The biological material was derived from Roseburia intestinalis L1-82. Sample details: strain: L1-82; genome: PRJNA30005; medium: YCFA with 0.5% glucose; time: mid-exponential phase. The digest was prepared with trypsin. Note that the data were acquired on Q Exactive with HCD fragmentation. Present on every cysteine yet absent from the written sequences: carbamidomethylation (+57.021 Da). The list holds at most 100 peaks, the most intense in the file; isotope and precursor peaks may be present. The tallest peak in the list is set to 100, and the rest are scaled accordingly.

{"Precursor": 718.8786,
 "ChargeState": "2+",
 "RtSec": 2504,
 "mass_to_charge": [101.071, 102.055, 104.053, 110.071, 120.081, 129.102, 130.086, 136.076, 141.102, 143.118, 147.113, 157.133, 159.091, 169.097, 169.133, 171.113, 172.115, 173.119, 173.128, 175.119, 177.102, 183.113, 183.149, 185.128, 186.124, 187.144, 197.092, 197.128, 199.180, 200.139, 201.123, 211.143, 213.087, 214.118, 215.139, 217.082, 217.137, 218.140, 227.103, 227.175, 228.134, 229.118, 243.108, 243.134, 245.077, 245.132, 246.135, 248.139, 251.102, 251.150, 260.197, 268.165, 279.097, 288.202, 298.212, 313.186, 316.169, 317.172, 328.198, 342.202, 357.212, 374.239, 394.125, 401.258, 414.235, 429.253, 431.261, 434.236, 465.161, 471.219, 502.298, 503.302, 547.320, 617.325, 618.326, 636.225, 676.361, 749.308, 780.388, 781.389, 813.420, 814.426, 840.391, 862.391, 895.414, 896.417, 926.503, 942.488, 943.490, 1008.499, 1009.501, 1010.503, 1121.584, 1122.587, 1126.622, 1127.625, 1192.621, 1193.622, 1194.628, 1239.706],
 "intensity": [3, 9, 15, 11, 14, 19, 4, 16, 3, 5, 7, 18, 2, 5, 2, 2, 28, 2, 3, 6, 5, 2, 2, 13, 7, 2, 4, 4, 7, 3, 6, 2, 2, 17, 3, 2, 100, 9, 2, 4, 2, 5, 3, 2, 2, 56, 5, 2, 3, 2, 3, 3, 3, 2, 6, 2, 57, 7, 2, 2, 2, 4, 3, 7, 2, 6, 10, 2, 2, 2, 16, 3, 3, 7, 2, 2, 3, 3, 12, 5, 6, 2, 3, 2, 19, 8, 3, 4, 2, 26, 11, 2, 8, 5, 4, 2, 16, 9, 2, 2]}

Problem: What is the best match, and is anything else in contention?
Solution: MIAIIDYDAGNLK (prob. 99%)

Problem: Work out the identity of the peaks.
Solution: immonium M (104.053), y1-H2O+ (129.102), y1-NH3+ (130.086), immonium Y (136.076), y1+ (147.113), IA-CO internal (157.133), IA internal (185.128), II-CO internal (199.180), NL-CO internal (200.139), ID-CO internal (201.123), a2+ (217.137), a2+ iso1 (218.140), II internal (227.175), NL internal (228.134), ID internal (229.118), AGN internal (243.108), b2+ (245.132), b2+ iso1 (246.135), DY-CO internal (251.102), y2+ (260.197), DY internal (279.097), IAI internal (298.212), b3+ (316.169), b3+ iso1 (317.172), IID internal (342.202), y3-NH3+ (357.212), y3+ (374.239), DYD internal (394.125), a4+ (401.258), y4-NH3+ (414.235), b4+ (429.253), y4+ (431.261), DYDA internal (465.161), y5+ (502.298), y5+ iso1 (503.302), y6+ (617.325), y6+ iso1 (618.326), y7+ (780.388), y7+ iso1 (781.389), y8+ (895.414), y8+ iso1 (896.417), y9+ (1008.499), y9+ iso1 (1009.501), y9+ iso2 (1010.503), y10+ (1121.584), y10+ iso1 (1122.587), y11+ (1192.621), y11+ iso1 (1193.622), y11+ iso2 (1194.628)

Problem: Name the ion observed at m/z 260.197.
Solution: That peak, m/z 260.197, is y2+: the last 2 residues (LK), charge 1+.

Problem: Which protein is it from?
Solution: Imidazole glycerol phosphate synthase subunit HisH (hisH1, A0A173RH69), residues 1 to 13; the same sequence is also encoded elsewhere (other genes: 1).